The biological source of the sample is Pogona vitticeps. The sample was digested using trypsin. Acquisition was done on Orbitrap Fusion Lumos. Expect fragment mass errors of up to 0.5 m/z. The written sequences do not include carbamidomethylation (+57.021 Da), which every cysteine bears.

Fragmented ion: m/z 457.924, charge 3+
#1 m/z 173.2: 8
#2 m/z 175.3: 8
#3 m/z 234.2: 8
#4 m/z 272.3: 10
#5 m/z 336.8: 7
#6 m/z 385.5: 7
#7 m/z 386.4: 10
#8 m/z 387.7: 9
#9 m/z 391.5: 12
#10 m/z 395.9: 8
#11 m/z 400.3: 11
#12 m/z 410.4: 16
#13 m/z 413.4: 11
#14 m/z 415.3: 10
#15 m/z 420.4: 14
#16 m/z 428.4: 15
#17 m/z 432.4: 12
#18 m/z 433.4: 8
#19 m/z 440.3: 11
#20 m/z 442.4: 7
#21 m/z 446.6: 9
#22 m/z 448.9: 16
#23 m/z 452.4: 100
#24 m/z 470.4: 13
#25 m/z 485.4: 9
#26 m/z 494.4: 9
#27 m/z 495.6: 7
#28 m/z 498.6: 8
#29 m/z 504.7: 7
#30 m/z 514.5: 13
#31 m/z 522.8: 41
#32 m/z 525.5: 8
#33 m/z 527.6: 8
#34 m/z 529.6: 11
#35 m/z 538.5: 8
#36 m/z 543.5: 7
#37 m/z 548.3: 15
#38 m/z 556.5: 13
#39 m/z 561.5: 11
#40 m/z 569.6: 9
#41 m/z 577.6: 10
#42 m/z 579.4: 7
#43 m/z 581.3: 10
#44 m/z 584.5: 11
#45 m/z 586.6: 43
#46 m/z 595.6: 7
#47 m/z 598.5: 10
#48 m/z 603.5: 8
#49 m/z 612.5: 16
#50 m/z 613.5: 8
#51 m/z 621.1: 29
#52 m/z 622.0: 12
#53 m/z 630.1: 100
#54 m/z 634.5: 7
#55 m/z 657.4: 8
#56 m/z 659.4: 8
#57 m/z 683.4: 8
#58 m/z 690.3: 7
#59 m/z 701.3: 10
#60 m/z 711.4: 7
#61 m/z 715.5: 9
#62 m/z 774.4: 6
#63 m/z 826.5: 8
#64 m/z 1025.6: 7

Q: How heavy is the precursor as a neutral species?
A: 1370.750 Da, where the mass equals 3 times (m/z − 1.00728).

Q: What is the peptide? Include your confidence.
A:
1. LSLRKPEDAQSK [99%]

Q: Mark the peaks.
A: 630.1 is y11++ | 586.6 is y10++ | 548.3 is y5+ | 420.4 is y11+++ | 470.4 is b8++ or b4+ | 391.5 is y10+++ | 529.6 is y9++ | 415.3 is y4-H2O+ | 598.5 is b5+ | 387.7 is y7++ | 173.2 is a2+ | 234.2 is y2+ | 659.4 is y6-H2O+ | 774.4 is y7+